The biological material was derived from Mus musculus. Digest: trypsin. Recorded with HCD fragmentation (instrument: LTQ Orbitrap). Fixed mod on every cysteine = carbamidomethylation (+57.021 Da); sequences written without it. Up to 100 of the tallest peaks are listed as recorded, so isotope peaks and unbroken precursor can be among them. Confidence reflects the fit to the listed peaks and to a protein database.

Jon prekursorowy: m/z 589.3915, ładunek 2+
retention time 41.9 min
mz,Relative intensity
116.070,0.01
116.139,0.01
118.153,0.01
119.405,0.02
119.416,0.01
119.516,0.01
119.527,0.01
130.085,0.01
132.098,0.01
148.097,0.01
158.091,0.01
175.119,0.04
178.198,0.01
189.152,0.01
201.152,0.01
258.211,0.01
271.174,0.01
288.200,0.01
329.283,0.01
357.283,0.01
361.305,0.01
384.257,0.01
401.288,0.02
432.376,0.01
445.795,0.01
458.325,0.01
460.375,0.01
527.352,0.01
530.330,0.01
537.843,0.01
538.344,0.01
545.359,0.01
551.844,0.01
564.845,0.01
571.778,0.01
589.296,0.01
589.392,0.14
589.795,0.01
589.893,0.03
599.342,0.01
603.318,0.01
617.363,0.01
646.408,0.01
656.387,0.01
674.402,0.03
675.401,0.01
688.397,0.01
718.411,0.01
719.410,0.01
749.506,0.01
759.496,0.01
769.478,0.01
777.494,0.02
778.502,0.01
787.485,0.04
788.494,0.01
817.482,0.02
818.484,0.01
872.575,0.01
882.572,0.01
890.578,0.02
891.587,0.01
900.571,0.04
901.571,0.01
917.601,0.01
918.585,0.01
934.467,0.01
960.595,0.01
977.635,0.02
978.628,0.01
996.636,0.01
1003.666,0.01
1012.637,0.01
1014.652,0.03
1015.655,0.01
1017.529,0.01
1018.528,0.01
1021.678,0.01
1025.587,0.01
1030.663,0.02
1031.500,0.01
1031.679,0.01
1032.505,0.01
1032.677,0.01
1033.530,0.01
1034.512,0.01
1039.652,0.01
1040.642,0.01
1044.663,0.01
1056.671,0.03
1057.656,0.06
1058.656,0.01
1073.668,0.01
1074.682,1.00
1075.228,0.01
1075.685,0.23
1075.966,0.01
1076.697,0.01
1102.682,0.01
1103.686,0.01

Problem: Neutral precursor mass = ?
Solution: 1176.768 Da, the result of (m/z minus 1.00728) times 2.

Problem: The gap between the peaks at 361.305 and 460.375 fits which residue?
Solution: Gap: 99.070 | Match: valine (V) | Residue mass: 99.068

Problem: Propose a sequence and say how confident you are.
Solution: [Dimethyl:2H(4)]-APK[Dimethyl:2H(4)]VTSELLR (strong, 90%)

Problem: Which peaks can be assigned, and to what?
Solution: 158.091 -> y1-NH3, 175.119 -> y1, 201.152 -> b2, 258.211 -> int. PK[Dimethyl:2H(4)], 271.174 -> y2-NH3, 288.200 -> y2, 361.305 -> b3, 384.257 -> y3-NH3, 401.288 -> y3, 432.376 -> a4, 445.795 -> b8++, 458.325 -> int. PK[Dimethyl:2H(4)]VT, 460.375 -> b4, 530.330 -> y4, 537.843 -> y9++, 538.344 -> y9++ M+1, 545.359 -> int. PK[Dimethyl:2H(4)]VTS, 589.392 -> precursor++, 589.893 -> precursor++ M+1, 617.363 -> y5, 674.402 -> int. PK[Dimethyl:2H(4)]VTSE, 675.401 -> int. PK[Dimethyl:2H(4)]VTSE M+1, 718.411 -> y6, 719.410 -> y6 M+1, 749.506 -> a7, 777.494 -> b7, 778.502 -> b7 M+1, 817.482 -> y7, 818.484 -> y7 M+1, 872.575 -> b8-H2O, 890.578 -> b8, 891.587 -> b8 M+1, 960.595 -> y8-NH3, 977.635 -> y8, 1003.666 -> b9, 1056.671 -> y9-H2O, 1057.656 -> y9-NH3, 1058.656 -> y9-NH3 M+1, 1074.682 -> y9, 1075.685 -> y9 M+1, 1076.697 -> y9 M+2

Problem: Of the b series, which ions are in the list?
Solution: b2, b3, b4, b7, b8 and b9.

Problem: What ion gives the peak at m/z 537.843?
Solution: Assignment for m/z 537.843: y9++, i.e. the last 9 residues (PKVTSELLR), charge 2+.